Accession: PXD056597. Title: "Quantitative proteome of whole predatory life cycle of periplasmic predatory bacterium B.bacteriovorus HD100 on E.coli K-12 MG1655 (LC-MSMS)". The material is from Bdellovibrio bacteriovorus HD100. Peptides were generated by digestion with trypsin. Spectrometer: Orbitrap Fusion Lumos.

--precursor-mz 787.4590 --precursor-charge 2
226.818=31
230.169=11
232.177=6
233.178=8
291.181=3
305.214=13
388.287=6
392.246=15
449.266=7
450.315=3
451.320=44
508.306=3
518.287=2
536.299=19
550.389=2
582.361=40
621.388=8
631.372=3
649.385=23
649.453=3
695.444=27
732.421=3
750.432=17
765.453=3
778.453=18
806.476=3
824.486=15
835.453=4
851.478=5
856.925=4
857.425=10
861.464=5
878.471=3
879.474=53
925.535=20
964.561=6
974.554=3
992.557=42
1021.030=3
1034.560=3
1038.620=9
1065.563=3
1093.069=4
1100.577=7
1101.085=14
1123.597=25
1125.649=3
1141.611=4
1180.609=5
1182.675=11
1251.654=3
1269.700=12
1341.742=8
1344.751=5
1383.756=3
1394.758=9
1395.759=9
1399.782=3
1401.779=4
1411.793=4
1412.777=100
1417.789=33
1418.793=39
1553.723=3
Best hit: [TMTpro]-SGSLTEIMK[TMTpro]
Match probability: 99%
Modifications: a TMTpro tag on the N-terminus and a TMTpro tag on K9
Molecular formula: C56[13C]14H122N12[15N]4O21S
Precursor mass error: -0.5 ppm
Intensity explained: 54%
Bond coverage: 8 of 8
From protein: Phenylalanine--tRNA ligase alpha subunit (pheS, Q6MMJ2)
Protein positions: 37-45
Organism: Bdellovibrio bacteriovorus
Precursor neutral mass: 1572.903 Da
Peak annotations:
226.818=31 <n/a>
230.169=11 <n/a>
232.177=6 <n/a>
233.178=8 <n/a>
291.181=3 <n/a>
305.214=13 <cleaved tag>
388.287=6 <n/a>
392.246=15 <b1>
449.266=7 <b2>
450.315=3 <n/a>
451.320=44 <y1>
508.306=3 <a3>
518.287=2 <b3-H2O>
536.299=19 <b3>
550.389=2 <n/a>
582.361=40 <y2>
621.388=8 <a4>
631.372=3 <b4-H2O>
649.385=23 <b4>
649.453=3 <n/a>
695.444=27 <y3>
732.421=3 <b5-H2O>
750.432=17 <b5>
765.453=3 <n/a>
778.453=18 <precursor-H2O 2+>
806.476=3 <y4-H2O>
824.486=15 <y4>
835.453=4 <n/a>
851.478=5 <a6>
856.925=4 <n/a>
857.425=10 <n/a>
861.464=5 <b6-H2O>
878.471=3 <n/a>
879.474=53 <b6>
925.535=20 <y5>
964.561=6 <a7>
974.554=3 <b7-H2O>
992.557=42 <b7>
1021.030=3 <n/a>
1034.560=3 <n/a>
1038.620=9 <y6>
1065.563=3 <n/a>
1093.069=4 <n/a>
1100.577=7 <n/a>
1101.085=14 <n/a>
1123.597=25 <b8>
1125.649=3 <y7>
1141.611=4 <n/a>
1180.609=5 <n/a>
1182.675=11 <y8>
1251.654=3 <n/a>
1269.700=12 <n/a>
1341.742=8 <n/a>
1344.751=5 <n/a>
1383.756=3 <n/a>
1394.758=9 <n/a>
1395.759=9 <n/a>
1399.782=3 <n/a>
1401.779=4 <n/a>
1411.793=4 <n/a>
1412.777=100 <n/a>
1417.789=33 <n/a>
1418.793=39 <n/a>
1553.723=3 <n/a>